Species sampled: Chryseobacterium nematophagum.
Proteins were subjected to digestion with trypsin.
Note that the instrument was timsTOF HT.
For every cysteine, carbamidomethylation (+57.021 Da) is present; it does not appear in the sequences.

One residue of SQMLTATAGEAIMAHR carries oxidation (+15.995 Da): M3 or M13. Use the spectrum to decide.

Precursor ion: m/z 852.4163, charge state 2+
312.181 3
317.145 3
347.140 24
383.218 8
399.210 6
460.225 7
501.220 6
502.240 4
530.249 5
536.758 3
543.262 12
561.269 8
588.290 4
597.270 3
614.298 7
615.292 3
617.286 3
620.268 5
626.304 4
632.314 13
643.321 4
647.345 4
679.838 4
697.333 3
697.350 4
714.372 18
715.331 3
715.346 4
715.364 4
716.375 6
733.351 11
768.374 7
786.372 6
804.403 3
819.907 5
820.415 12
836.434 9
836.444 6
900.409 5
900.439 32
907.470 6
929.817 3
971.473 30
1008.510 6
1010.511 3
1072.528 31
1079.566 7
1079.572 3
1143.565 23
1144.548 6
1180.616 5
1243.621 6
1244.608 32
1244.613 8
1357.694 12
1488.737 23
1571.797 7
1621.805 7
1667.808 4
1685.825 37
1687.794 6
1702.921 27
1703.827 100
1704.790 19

The modification must be on M13, not on M3, to fit y8 at 900.439, y10 at 1072.528 and y12 at 1244.608. Localized to M13: SQMLTATAGEAIM(+15.99)AHR.

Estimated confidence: high, 99%
Fragment matches:
| m/z | ion |
|---|---|
| 312.181 | y2 |
| 347.140 | b3 |
| 383.218 | y3 |
| 460.225 | b4 |
| 530.249 | y4 |
| 536.758 | y10^2 |
| 543.262 | b5-H2O |
| 561.269 | b5 |
| 614.298 | b6-H2O |
| 615.292 | b6-NH3 |
| 626.304 | y5-NH3 |
| 632.314 | b6 |
| 697.350 | y6-NH3 |
| 714.372 | y6 |
| 715.346 | b7-H2O |
| 733.351 | b7 |
| 786.372 | b8-H2O |
| 804.403 | b8 |
| 820.415 | precursor-CH4SO^2 |
| 836.444 | y8-CH4SO |
| 900.439 | y8 |
| 971.473 | y9 |
| 1072.528 | y10 |
| 1079.566 | y11-CH4SO |
| 1143.565 | y11 |
| 1180.616 | y12-CH4SO |
| 1244.608 | y12 |
| 1357.694 | y13 |
| 1488.737 | y14 |
| 1703.827 | precursor |